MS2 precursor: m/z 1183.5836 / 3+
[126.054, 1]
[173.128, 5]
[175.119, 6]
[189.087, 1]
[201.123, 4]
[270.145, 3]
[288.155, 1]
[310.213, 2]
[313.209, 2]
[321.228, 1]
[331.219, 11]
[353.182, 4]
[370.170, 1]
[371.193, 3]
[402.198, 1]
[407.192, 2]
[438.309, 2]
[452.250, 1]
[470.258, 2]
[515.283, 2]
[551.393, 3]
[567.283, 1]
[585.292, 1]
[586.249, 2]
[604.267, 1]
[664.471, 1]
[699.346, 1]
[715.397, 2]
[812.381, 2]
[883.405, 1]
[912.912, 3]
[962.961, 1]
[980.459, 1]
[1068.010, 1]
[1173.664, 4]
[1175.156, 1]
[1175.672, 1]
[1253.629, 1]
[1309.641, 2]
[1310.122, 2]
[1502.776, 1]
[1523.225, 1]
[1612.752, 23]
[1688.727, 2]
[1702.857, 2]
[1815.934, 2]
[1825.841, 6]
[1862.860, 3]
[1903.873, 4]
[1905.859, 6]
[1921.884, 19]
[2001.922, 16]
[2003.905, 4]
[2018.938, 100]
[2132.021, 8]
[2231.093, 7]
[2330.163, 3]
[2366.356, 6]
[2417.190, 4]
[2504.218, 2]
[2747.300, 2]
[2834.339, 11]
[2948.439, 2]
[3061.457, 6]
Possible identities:
  SISTVNLSENSSVVIPPPDYLEC[Carbamidomethyl]LSMGAAADRR, high, 99%
Molecular formula: C150H246N42O53S2; Theoretical neutral mass: 3547.7287 Da; Error: +0.1 ppm; Bonds covered: 17 of 32; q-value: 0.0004
Identified fragments: 173.128 is a2; 175.119 is y1; 189.087 is int ST; 201.123 is b2; 270.145 is b3-H2O; 288.155 is b3; 310.213 is int VIP; 313.209 is y2-H2O; 331.219 is y2; 371.193 is b4-H2O; 402.198 is int STVN; 407.192 is int PPPD; 470.258 is b5-H2O; 585.292 is b6-NH3; 699.346 is y7-NH3; 715.397 is b7; 912.912 is y16++; 1309.641 is y24++; 1612.752 is y14; 1903.873 is y17-H2O; 1921.884 is y17; 2001.922 is y18-NH3; 2018.938 is y18; 2132.021 is y19; 2231.093 is y20; 2330.163 is y21; 2417.190 is y22; 2504.218 is y23; 2747.300 is y25; 2834.339 is y26; 3061.457 is y28

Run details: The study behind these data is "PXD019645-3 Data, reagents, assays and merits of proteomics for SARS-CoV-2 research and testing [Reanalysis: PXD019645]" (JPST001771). Sample conditions: material: cells. Cleavage enzyme: trypsin. MS instrument: Orbitrap Fusion Lumos.